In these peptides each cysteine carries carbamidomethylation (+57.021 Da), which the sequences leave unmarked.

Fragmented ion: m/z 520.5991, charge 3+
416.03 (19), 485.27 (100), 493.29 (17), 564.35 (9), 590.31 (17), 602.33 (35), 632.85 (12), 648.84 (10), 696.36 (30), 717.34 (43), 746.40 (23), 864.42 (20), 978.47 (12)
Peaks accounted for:
485.27,b5
602.33,y5
696.36,b7
864.42,y7
978.47,y8
Top hit: KGEGLPNFDNNNIK
Estimated confidence: 90%
Modified residues: none | Elemental formula: C67H106N20O23 | Calculated monoisotopic mass: 1558.7740 Da | Precursor error: +1.0 ppm | Cleavages seen: 4 of 13 | Protein match: DnaJ homolog subfamily B member 11 (DNAJB11, Q9UBS4) | Neutral mass: 1558.775 Da

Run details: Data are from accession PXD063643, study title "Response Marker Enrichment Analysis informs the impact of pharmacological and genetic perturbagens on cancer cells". The sample derives from Homo sapiens. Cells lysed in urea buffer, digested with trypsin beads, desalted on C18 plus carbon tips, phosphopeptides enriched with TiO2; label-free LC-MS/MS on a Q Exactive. The digest was prepared with trypsin. Acquired on Q Exactive.